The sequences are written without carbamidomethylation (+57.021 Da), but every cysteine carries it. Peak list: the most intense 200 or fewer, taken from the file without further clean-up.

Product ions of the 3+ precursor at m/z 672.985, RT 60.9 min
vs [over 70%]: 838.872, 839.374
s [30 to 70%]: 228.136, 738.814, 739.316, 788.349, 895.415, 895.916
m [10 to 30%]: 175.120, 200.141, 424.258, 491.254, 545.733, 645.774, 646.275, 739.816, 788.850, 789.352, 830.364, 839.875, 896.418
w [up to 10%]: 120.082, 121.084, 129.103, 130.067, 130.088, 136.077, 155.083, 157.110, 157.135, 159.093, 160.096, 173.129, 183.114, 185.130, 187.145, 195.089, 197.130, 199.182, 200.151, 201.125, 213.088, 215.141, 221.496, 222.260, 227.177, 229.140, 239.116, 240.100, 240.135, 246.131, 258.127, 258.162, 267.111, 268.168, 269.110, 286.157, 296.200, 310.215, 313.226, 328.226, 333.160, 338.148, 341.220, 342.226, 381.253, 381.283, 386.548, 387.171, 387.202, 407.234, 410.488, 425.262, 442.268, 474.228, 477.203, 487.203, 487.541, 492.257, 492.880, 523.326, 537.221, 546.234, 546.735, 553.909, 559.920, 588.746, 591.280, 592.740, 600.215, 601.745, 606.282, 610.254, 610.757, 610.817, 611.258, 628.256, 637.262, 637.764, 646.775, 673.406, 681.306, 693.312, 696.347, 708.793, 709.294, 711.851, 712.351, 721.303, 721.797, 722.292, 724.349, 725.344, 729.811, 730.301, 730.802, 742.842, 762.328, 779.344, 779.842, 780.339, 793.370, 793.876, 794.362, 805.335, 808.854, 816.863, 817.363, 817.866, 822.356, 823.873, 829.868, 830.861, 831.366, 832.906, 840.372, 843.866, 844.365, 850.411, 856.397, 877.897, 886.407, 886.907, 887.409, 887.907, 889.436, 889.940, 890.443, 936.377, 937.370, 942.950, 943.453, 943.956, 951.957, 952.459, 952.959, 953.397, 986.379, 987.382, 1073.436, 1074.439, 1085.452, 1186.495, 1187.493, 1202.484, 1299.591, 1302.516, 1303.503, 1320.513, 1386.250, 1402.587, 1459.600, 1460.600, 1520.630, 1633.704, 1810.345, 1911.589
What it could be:
* (carb)-ALLTVWAEHMSEDCRR (0.85)
* something else (0.15)
Molecular formula: C84H133N27O27S2 | Theoretical neutral mass: 2015.9306 Da | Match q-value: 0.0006 | Protein match: 60S ribosomal protein L3 (LOC113506956, A0A7E5WYP5) | Protein positions: 101-116 | Precursor neutral mass: 2015.933 Da | Residues whose order the peaks leave open: S11-E12
Assignments:
| m/z | ion |
|---|---|
| 175.120 | y1 |
| 491.254 | y3 |
| 246.131 | y3 2+ |
| 606.282 | y4 |
| 822.356 | y6 |
| 953.397 | y7 |
| 477.203 | y7 2+ |
| 545.733 | y8 2+ |
| 610.254 | y9 2+ |
| 645.774 | y10 2+ |
| 738.814 | y11 2+ |
| 788.349 | y12 2+ |
| 838.872 | y13 2+ |
| 895.415 | y14 2+ |
| 951.957 | y15 2+ |
| 228.136 | b2 |
| 341.220 | b3 |
| 442.268 | b4 |
| 843.866 | b14 2+ |
| 157.110 | y1-H2O |
| 474.228 | y3-NH3 |
| 805.335 | y6-NH3 |
| 936.377 | y7-NH3 |
| 1073.436 | y8-NH3 |
| 537.221 | y8-NH3 2+ |
| 1202.484 | y9-NH3 |
| 601.745 | y9-NH3 2+ |
| 637.262 | y10-NH3 2+ |
| 1459.600 | y11-NH3 |
| 729.811 | y11-H2O 2+ |
| 730.301 | y11-NH3 2+ |
| 779.344 | y12-H2O 2+ |
| 779.842 | y12-NH3 2+ |
| 829.868 | y13-H2O 2+ |
| 830.364 | y13-NH3 2+ |
| 886.407 | y14-H2O 2+ |
| 942.950 | y15-H2O 2+ |
| 943.453 | y15-NH3 2+ |
| 424.258 | b4-H2O |
| 523.326 | b5-H2O |
| 200.141 | a2 |
| 313.226 | a3 |
| 173.129 | int. TV-CO |
| 183.114 | int. TV-H2O |
| 187.145 | int. LT-CO |
| 197.130 | int. LT-H2O |
| 199.182 | int. LL-CO |
| 201.125 | int. TV |
| 215.141 | int. LT |
| 227.177 | int. LL |
| 239.116 | int. EH-CO |
| 258.127 | int. WA |
| 258.162 | int. VW-CO |
| 267.111 | int. EH |
| 269.110 | int. HM |
| 286.157 | int. VW |
| 310.215 | int. LLT-H2O |
| 328.226 | int. LLT |
| 338.148 | int. AEH |
| 387.171 | int. WAE |
| 387.202 | int. TVW |
| 159.093 | imm(W) |
| 160.096 | imm(W) 13C |
| 229.140 | b2 13C |
| 342.226 | b3 13C |
| 425.262 | b4-H2O 13C |
| 492.257 | y3 13C |
| 546.234 | y8 2+ 13C |
| 546.735 | y8 2+ 13C2 |
| 610.757 | y9 2+ 13C |
| 611.258 | y9 2+ 13C2 |
| 637.764 | y10-NH3 2+ 13C |
| 646.275 | y10 2+ 13C |
| 646.775 | y10 2+ 13C2 |
| 730.802 | y11-NH3 2+ 13C |
| 739.316 | y11 2+ 13C |
| 739.816 | y11 2+ 13C2 |
| 780.339 | y12-NH3 2+ 13C |
| 788.850 | y12 2+ 13C |
| 789.352 | y12 2+ 13C2 |
| 830.861 | y13-NH3 2+ 13C |
| 831.366 | y13-NH3 2+ 13C2 |
| 839.374 | y13 2+ 13C |
| 839.875 | y13 2+ 13C2 |
| 840.372 | y13 2+ 13C3 |
| 844.365 | b14 2+ 13C |
| 886.907 | y14-H2O 2+ 13C |
| 887.409 | y14-H2O 2+ 13C2 |
| 887.907 | y14-H2O 2+ 13C3 |
| 895.916 | y14 2+ 13C |
| 896.418 | y14 2+ 13C2 |
| 943.956 | y15-NH3 2+ 13C |
| 952.459 | y15 2+ 13C |
| 952.959 | y15 2+ 13C2 |
| 1074.439 | y8-NH3 13C |
| 1460.600 | y11-NH3 13C |

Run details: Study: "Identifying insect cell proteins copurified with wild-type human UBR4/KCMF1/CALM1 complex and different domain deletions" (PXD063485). The material is from Trichoplusia ni. Enzyme: trypsin. Recorded with HCD fragmentation (instrument: Orbitrap Exploris 480).